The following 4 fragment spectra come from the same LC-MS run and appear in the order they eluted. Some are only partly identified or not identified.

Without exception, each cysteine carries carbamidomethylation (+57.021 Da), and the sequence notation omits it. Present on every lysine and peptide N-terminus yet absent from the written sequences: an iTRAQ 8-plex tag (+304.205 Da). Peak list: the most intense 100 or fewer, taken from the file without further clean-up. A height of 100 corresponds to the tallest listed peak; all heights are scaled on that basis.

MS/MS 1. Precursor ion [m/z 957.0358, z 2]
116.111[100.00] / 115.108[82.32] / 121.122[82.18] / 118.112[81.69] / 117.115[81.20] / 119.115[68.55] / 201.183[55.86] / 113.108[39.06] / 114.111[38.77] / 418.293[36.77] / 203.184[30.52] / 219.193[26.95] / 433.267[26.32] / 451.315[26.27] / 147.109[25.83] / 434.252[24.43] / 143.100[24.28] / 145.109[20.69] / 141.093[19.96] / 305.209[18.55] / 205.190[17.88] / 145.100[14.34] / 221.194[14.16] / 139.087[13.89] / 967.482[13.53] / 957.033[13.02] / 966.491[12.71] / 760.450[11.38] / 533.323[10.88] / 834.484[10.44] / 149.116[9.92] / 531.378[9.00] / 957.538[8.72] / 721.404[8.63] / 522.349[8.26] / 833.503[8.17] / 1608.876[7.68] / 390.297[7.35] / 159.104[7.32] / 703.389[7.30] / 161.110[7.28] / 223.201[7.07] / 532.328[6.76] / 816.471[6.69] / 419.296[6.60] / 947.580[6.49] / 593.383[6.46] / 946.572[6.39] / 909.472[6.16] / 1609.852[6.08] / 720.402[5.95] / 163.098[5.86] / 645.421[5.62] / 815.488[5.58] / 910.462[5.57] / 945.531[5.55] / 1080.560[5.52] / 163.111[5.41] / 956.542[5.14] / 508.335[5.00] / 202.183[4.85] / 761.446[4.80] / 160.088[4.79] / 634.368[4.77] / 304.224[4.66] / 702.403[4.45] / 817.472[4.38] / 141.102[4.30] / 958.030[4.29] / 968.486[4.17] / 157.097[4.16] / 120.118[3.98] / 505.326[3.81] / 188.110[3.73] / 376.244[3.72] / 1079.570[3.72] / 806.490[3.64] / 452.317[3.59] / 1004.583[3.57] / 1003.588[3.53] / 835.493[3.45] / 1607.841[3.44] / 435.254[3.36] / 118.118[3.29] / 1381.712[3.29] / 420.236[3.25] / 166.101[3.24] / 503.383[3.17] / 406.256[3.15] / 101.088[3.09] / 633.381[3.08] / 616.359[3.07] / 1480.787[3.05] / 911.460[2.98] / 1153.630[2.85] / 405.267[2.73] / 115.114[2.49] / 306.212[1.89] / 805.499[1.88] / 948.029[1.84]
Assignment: LLNN[+0.9840]GQTCIAAK at M+1 (probable)
Fragment matches:
451.315 → y1
522.349 → y2
593.383 → y3
1381.712 → y10
418.293 → b1
531.378 → b2
645.421 → b3
760.450 → b4
945.531 → b6
505.326 → y2-17
390.297 → a1
503.383 → a2
948.029 → parent-17^2
956.542 → parent^2
305.209 → whole tag
113.108 → reporter ion
114.111 → reporter ion
115.108 → reporter ion
115.114 → reporter ion
116.111 → reporter ion
117.115 → reporter ion
118.112 → reporter ion
118.118 → reporter ion
119.115 → reporter ion
120.118 → reporter ion
121.122 → reporter ion
306.212 → whole tag iso1
419.296 → b1 iso1
452.317 → y1 iso1

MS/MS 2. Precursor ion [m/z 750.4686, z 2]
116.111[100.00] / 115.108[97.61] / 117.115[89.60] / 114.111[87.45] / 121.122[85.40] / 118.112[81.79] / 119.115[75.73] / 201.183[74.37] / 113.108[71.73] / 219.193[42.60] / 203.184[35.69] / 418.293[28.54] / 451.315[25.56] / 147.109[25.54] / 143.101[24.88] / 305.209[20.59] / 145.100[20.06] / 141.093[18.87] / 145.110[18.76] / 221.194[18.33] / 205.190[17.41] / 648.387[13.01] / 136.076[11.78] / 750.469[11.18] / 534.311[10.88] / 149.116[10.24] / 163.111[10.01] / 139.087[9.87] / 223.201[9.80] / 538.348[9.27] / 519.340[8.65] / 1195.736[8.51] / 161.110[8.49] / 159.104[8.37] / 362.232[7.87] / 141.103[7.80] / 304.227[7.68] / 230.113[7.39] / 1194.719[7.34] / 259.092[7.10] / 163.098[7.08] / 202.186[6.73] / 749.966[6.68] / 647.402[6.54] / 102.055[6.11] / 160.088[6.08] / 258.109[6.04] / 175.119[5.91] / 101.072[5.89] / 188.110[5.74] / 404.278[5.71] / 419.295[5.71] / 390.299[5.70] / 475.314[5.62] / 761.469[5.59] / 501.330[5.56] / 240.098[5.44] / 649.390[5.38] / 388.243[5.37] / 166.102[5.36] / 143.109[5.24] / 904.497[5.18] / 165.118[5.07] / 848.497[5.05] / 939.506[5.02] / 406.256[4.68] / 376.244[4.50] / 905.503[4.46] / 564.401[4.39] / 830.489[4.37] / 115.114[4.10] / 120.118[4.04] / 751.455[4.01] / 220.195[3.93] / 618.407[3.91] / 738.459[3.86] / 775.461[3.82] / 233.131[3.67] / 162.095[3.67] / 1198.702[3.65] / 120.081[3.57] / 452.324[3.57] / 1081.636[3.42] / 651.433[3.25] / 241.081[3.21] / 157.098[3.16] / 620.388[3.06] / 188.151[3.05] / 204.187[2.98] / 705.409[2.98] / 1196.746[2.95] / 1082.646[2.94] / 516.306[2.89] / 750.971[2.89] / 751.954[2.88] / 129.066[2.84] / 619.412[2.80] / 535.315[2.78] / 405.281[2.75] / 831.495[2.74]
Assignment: LTELSLSK at M+1 (secure)
Fragment matches:
451.315 → y1
538.348 → y2
651.433 → y3
738.459 → y4
1081.636 → y7
418.293 → b1
519.340 → b2
648.387 → b3
761.469 → b4
848.497 → b5
501.330 → b2-18
830.489 → b5-18
390.299 → a1
620.388 → a3
749.966 → parent^2
102.055 → imm. E
305.209 → whole tag
113.108 → reporter ion
114.111 → reporter ion
115.108 → reporter ion
115.114 → reporter ion
116.111 → reporter ion
117.115 → reporter ion
118.112 → reporter ion
119.115 → reporter ion
120.118 → reporter ion
121.122 → reporter ion
419.295 → b1 iso1
649.390 → b3 iso1
750.469 → parent^2 iso1
750.971 → parent^2 iso2
831.495 → b5-18 iso1
1082.646 → y7 iso1

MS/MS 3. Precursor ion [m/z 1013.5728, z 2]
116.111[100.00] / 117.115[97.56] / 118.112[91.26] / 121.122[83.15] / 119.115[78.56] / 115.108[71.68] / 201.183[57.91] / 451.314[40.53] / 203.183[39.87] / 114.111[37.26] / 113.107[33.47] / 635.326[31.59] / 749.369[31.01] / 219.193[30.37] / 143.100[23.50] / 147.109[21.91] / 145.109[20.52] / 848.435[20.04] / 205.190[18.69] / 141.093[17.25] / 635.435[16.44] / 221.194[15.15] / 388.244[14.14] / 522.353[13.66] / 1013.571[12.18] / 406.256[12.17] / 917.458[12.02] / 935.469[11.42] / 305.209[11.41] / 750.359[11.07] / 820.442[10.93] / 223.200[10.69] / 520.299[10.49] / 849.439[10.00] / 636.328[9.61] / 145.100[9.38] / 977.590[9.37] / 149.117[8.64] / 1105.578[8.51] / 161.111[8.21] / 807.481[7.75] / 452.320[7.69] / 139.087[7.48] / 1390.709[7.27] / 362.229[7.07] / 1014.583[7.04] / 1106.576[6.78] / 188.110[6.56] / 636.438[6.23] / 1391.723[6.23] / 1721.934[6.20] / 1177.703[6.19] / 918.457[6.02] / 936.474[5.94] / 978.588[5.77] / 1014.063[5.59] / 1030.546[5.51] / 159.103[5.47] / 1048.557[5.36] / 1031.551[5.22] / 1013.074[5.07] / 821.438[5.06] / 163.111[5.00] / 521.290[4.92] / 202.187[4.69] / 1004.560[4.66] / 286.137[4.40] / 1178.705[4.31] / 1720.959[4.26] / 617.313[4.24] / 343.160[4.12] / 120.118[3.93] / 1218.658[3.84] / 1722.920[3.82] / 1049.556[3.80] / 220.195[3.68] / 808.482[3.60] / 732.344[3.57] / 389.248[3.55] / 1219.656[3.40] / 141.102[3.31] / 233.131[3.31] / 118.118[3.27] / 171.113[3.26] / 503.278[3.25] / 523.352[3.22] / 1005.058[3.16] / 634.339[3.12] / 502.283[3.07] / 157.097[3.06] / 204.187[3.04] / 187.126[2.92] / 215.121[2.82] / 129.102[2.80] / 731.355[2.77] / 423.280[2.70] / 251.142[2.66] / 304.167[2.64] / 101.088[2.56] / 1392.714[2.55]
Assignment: TN[+0.9840]NNVSLGLGDLAK at M+1 (uncertain); else TNNN[+0.9840]VSLGLGDLAK at M+1 (outside chance)
Fragment matches (first sequence):
451.314 → y1
522.353 → y2
635.435 → y3
807.481 → y5
977.590 → y7
1177.703 → y9
406.256 → b1
521.290 → b2
635.326 → b3
749.369 → b4
848.435 → b5
935.469 → b6
1048.557 → b7
1105.578 → b8
1218.658 → b9
1390.709 → b11
503.278 → b2-18
617.313 → b3-18
731.355 → b4-18
732.344 → b4-17
917.458 → b6-18
1030.546 → b7-18
820.442 → a5
1004.560 → parent-17^2
1013.074 → parent^2
286.137 → int LGD
343.160 → int GLGD
305.209 → whole tag
113.107 → reporter ion
114.111 → reporter ion
115.108 → reporter ion
116.111 → reporter ion
117.115 → reporter ion
118.112 → reporter ion
118.118 → reporter ion
119.115 → reporter ion
120.118 → reporter ion
121.122 → reporter ion
452.320 → y1 iso1
523.352 → y2 iso1
636.328 → b3 iso1
636.438 → y3 iso1
808.482 → y5 iso1
821.438 → a5 iso1
849.439 → b5 iso1
918.457 → b6-18 iso1
936.474 → b6 iso1
978.588 → y7 iso1
1005.058 → parent-17^2 iso1
1013.571 → parent^2 iso1
1031.551 → b7-18 iso1
1049.556 → b7 iso1
1106.576 → b8 iso1
1178.705 → y9 iso1
1219.656 → b9 iso1
1391.723 → b11 iso1

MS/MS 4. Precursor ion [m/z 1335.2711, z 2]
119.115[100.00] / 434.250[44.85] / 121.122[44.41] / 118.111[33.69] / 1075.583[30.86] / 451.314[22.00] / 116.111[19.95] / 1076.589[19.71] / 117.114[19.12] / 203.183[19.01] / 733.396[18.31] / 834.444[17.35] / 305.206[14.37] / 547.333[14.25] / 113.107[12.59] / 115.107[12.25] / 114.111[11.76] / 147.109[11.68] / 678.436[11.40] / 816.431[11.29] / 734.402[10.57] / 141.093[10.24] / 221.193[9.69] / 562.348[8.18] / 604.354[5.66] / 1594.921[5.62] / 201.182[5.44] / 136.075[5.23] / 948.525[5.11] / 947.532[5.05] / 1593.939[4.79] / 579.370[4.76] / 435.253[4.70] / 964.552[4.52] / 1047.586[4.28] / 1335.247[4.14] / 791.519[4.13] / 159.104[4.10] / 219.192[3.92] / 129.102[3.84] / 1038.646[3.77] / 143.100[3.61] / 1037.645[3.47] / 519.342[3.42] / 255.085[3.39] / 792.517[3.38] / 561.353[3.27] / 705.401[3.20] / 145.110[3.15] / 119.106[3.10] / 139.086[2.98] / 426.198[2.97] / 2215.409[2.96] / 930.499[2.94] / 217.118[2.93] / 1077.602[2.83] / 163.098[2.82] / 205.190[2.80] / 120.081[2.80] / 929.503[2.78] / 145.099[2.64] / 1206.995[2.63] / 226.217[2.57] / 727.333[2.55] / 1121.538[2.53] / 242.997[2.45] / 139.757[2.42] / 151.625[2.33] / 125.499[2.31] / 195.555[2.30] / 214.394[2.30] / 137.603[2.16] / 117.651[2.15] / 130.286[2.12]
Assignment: ELGETLQPSTSALFVLVQK at M+1 (secure)
Fragment matches:
451.314 → y1
579.370 → y2
678.436 → y3
791.519 → y4
1037.645 → y6
1593.939 → y12
434.250 → b1
547.333 → b2
604.354 → b3
733.396 → b4
834.444 → b5
947.532 → b6
1075.583 → b7
562.348 → y2-17
816.431 → b5-18
519.342 → a2
705.401 → a4
1047.586 → a7
113.107 → reporter ion
114.111 → reporter ion
115.107 → reporter ion
116.111 → reporter ion
117.114 → reporter ion
118.111 → reporter ion
119.106 → reporter ion
119.115 → reporter ion
121.122 → reporter ion
435.253 → b1 iso1
734.402 → b4 iso1
792.517 → y4 iso1
1038.646 → y6 iso1
1076.589 → b7 iso1
1077.602 → b7 iso2

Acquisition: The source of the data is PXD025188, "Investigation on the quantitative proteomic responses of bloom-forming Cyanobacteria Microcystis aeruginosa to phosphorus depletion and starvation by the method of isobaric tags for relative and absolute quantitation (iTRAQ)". The material is from Microcystis aeruginosa. Experimental condition: strain: FACHB-905; material: cells; medium: BG-11 with varied phosphorus; time: 7 days; mixed conditions: phosphorus 5.4 mg/L (2 replicates), 0.054 mg/L (3 replicates), 0 mg/L (3 replicates); fraction: SCX fraction 6. The sample was digested using trypsin. Acquired on Q Exactive HF with HCD.